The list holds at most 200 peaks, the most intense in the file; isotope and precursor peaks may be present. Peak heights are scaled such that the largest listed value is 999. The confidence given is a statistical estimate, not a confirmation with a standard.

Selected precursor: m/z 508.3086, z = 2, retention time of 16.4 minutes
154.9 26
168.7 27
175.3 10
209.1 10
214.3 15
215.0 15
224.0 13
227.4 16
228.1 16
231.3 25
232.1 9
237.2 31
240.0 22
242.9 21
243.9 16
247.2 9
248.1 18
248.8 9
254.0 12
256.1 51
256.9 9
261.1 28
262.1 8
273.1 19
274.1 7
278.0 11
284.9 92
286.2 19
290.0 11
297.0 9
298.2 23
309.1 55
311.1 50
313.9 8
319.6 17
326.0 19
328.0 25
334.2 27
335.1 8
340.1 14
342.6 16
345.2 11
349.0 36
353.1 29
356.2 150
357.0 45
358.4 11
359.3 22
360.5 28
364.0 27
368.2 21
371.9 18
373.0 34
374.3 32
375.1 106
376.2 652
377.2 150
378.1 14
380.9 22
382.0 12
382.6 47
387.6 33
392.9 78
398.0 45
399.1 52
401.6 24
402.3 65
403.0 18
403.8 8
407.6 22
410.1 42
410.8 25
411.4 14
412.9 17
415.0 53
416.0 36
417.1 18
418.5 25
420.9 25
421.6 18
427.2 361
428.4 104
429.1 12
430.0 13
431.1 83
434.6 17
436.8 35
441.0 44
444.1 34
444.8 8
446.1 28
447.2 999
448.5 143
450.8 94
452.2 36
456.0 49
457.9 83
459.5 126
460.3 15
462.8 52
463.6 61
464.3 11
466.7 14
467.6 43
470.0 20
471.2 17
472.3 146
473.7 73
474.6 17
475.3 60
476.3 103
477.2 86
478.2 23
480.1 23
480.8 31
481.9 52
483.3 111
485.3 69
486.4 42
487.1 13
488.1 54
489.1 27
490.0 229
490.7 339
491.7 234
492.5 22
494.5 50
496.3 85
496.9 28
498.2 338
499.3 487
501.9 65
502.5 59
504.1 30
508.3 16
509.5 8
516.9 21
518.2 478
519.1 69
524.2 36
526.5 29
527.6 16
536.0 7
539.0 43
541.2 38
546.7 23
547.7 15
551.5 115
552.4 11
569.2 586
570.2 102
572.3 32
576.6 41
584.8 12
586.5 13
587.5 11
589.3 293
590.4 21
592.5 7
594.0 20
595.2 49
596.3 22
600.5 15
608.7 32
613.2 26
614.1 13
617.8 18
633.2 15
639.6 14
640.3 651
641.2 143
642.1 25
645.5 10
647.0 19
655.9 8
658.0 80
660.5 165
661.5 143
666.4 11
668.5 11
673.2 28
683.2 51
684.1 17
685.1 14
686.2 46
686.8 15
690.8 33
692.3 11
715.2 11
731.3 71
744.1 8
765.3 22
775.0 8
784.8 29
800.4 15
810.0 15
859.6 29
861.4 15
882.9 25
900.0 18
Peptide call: AAAAAAAAAK[TMT6plex]
Est. probability: 99%
Could also be: -
Modified residues: a TMT 6/10/11-plex tag on K10 | Elemental formula: C41[13C]4H79N12[15N]O13 | Calculated mass: 1014.6025 Da | Error: +0.2 ppm | Order taken from the database: none
Identified fragments: b5 = 356.2, y1 = 376.2, y1 13C = 377.2, b6 = 427.2, y2 = 447.2, b7 = 498.2, precursor-H2O++ = 499.3, y3 = 518.2, y3 13C = 519.1, b8 = 569.2, b8 13C = 570.2, y4-NH3 = 572.3, y4 = 589.3, y4 13C = 590.4, b9 = 640.3, b9 13C = 641.2, y5 = 660.5

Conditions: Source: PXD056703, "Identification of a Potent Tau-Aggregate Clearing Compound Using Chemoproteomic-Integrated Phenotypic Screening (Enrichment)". Organism(s): Homo sapiens. Sample details: strain: SH-SY5Y; material: cell lysate; extract: streptavidin enrichment of probe-labelled proteins. Enzymatic digestion was performed using trypsin. The instrument was Orbitrap Fusion Lumos, and the fragmentation method was CID. The fragment scans are low resolution (about ±0.5 m/z).